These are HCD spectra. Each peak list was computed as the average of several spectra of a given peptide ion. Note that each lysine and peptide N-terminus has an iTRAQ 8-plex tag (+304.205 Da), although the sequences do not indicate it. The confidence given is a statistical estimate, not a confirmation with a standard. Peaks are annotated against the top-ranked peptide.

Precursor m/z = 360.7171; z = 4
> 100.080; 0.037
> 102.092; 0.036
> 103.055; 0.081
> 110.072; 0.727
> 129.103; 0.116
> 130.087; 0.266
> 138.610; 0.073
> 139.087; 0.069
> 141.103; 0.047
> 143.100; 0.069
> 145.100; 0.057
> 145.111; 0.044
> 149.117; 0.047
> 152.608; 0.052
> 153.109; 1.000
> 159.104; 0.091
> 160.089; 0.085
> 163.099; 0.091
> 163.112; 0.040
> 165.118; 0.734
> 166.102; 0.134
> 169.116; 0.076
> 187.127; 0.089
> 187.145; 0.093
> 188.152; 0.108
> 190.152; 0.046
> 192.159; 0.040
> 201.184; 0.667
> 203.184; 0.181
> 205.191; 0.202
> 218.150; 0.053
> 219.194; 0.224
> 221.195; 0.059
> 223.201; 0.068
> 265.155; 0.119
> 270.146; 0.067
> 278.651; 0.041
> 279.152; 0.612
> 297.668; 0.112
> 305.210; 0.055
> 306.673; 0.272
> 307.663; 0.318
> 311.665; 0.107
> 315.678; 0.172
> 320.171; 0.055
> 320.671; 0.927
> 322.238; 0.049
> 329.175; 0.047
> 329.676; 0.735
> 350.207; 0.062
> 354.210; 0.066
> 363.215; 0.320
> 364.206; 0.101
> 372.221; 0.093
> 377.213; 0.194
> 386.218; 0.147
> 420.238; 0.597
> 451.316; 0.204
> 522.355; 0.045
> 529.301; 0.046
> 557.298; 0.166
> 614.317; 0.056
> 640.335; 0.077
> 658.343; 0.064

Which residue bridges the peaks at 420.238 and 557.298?
Between the peaks lies a gap of 137.060, matching histidine (H), for which the residue mass is 137.059.

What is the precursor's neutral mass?
Neutral mass: 1438.839 Da; formula: (m/z − 1.00728) × 4.

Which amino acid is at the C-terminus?
It is lysine (K).

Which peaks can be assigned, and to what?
{"H immonium": 110.072, "b2-H2O++": 270.146, "b2++": 279.152, "cleaved tag": 305.210, "b3-H2O++": 320.671, "b3++": 329.676, "b4-H2O++": 377.213, "b4++": 386.218, "b1": 420.238, "y1": 451.316, "y2": 522.355, "a2": 529.301, "b2": 557.298, "b3-H2O": 640.335, "b3": 658.343}

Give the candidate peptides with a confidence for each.
DHTLFAK [confident]

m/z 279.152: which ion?
Ion: b2++. m/z: 279.152. Corresponds to the first 2 residues (DH), charge 2+.

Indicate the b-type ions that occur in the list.
b1, b2, b3 and b4.